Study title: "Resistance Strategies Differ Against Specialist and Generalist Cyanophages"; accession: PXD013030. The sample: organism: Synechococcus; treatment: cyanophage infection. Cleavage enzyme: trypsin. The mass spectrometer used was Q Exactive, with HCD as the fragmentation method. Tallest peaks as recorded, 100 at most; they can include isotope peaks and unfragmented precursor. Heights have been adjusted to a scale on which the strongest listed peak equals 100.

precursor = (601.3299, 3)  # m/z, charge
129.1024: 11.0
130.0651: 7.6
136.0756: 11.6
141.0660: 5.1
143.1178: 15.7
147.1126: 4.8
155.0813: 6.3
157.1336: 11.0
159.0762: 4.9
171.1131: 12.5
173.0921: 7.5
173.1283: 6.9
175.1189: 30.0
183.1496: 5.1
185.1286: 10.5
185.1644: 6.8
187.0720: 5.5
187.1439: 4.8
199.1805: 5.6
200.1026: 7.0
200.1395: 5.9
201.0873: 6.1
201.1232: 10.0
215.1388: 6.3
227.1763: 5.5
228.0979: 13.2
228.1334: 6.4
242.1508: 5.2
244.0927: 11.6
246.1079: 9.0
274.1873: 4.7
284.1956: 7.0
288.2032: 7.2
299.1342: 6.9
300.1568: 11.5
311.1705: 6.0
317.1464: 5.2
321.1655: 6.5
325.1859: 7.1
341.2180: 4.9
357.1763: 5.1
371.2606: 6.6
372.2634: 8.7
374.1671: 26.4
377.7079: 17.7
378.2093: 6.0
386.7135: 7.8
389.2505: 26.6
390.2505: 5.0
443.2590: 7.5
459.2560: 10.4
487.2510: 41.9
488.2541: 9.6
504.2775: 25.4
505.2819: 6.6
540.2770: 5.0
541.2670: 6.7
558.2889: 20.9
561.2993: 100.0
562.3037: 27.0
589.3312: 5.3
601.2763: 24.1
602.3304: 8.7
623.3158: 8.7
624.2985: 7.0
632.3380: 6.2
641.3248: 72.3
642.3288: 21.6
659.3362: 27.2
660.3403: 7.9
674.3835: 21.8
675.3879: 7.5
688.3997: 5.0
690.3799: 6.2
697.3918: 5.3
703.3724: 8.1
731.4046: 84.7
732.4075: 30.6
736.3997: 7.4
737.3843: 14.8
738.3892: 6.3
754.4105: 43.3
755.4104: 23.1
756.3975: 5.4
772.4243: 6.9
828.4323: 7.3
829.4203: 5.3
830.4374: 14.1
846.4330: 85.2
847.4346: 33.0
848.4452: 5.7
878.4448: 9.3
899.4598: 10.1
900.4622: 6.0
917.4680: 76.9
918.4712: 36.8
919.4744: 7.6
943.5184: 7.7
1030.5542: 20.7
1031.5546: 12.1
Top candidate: [Carbamidomethyl]-STAGIATLLADGLGDTIR
Confidence: 0.70
Runners-up: another sequence or form (prob. 0.30)
Precursor neutral mass: 1800.968 Da
Annotated peaks: 175.12 (y1+), 288.20 (y2+), 389.25 (y3+), 504.28 (y4+), 561.30 (y5+), 674.38 (y6+), 731.40 (y7+), 846.43 (y8+), 917.47 (y9+), 1030.55 (y10+), 246.11 (b2+), 317.15 (b3+), 374.17 (b4+), 487.25 (b5+), 558.29 (b6+), 659.34 (b7+), 772.42 (b8+), 899.46 (y9-H2O+), 228.10 (b2-H2O+), 299.13 (b3-H2O+), 540.28 (b6-H2O+), 641.32 (b7-H2O+), 754.41 (b8-H2O+), 459.26 (a5+), 143.12 (GI-CO internal), 155.08 (TA-H2O internal), 157.13 (IA-CO internal), 159.08 (AD-CO internal), 171.11 (GI internal), 173.09 (TA internal), 185.13 (IA internal), 187.07 (AD internal), 187.14 (TL-CO internal), 199.18 (LL-CO internal), 215.14 (TL internal), 227.18 (LL internal), 228.13 (GLG internal), 242.15 (AGI internal), 244.09 (ADG internal), 300.16 (LAD internal), 357.18 (LADG internal), 390.25 (y3+ isotope), 488.25 (b5+ isotope), 505.28 (y4+ isotope), 562.30 (y5+ isotope), 642.33 (b7-H2O+ isotope), 660.34 (b7+ isotope), 675.39 (y6+ isotope), 732.41 (y7+ isotope), 755.41 (b8-H2O+ isotope), 847.43 (y8+ isotope), 848.45 (y8+ 2nd isotope), 900.46 (y9-H2O+ isotope), 918.47 (y9+ isotope), 919.47 (y9+ 2nd isotope), 1031.55 (y10+ isotope)